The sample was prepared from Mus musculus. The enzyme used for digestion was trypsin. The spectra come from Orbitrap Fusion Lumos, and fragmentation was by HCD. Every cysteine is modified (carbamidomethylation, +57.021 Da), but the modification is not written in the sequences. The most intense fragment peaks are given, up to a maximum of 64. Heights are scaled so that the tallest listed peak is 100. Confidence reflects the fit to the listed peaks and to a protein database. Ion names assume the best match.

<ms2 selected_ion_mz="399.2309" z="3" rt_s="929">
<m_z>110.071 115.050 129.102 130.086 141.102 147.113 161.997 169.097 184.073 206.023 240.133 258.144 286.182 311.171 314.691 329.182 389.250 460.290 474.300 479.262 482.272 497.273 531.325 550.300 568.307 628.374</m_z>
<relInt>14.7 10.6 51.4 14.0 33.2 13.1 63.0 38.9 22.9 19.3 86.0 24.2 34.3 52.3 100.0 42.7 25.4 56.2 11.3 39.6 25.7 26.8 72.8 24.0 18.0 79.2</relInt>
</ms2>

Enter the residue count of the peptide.
It contains 11 residues.

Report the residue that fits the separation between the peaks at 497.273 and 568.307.
The match is alanine (A): gap 71.034, residue mass 71.037.

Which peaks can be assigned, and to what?
y1-H2O+ 129.102
y1-NH3+ 130.086
y1+ 147.113
b3-H2O++ 169.097
b2-H2O+ 240.133
b2+ 258.144
int PAAA 311.171
y5++ 314.691
y2+ 389.250
y3+ 460.290
b5-H2O+ 479.262
int PAAK[GG] 482.272
b5+ 497.273
y4+ 531.325
b6-H2O+ 550.300
b6+ 568.307
y5+ 628.374

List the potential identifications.
EKPAAAPAAK[GG]K
Estimated confidence: fairly high
Alternatives: n/a

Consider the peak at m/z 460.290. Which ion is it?
Ion: y3+. m/z: 460.290. Corresponds to the last 3 residues (AKK), charge 1+.

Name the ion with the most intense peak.
The peak at m/z 314.691 belongs to y5++, i.e. the last 5 residues (PAAKK), charge 2+.

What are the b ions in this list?
b2, b5 and b6.

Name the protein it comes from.
Titin (Ttn, A2ASS6), residues 9325 to 9335.